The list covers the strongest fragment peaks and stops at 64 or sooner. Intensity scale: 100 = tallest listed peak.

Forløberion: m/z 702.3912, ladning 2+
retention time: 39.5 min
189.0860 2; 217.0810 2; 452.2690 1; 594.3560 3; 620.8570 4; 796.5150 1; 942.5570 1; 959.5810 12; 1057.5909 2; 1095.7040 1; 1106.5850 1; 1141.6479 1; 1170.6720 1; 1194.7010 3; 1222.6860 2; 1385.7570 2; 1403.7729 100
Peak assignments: 189.0860 -> a2 | 217.0810 -> b2 | 594.3560 -> y10^2 | 942.5570 -> y8-NH3 | 959.5810 -> y8 | 1057.5909 -> y9-NH3 | 1106.5850 -> b10-NH3 | 1170.6720 -> y10-NH3 | 1194.7010 -> a11 | 1222.6860 -> b11 | 1403.7729 -> prec
Likeliest peptide: SELDGRVRPLVY (0.90)
Theoretical neutral mass: 1402.7569 Da; Matched intensity: 92%; Bonds covered: 3 of 11

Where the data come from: The biological source of the sample is Homo sapiens. Experimental condition: strain: LCL 721.220; material: B-lymphoblast cell line; genotype: HLA-B*44:02 with tapasin; extract: MHC class I immunoaffinity purified peptides, acid eluted; fraction: 7. Digestion: none; peptides measured without protease treatment. Instrument: TripleTOF 5600.